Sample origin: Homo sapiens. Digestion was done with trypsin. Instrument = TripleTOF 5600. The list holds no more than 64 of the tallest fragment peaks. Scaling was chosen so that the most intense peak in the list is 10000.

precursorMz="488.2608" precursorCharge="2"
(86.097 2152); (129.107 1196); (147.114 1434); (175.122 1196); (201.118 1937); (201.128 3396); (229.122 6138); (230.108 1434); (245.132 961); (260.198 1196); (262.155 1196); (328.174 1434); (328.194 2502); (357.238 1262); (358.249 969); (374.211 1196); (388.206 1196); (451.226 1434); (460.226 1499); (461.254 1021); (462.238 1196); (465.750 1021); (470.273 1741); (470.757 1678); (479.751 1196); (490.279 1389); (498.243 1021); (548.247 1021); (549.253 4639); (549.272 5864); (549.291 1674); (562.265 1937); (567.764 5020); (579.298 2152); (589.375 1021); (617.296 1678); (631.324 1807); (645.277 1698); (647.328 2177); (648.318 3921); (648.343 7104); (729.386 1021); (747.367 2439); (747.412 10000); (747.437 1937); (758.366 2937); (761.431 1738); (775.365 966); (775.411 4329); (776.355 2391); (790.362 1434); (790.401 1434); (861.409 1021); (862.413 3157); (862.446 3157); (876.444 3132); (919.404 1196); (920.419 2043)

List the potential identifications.
VEVVSEASR
Certainty: almost certain, 99%
Not ruled out: none found

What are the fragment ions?
y1 = 175.122; y2 = 262.155; y4 = 462.238; y5 = 549.272; y6 = 648.343; y7 = 747.412; y7 2+ = 374.211; b2 = 229.122; b3 = 328.194; a2 = 201.128; p-NH3 2+ = 479.751

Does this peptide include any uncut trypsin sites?
The peptide contains none.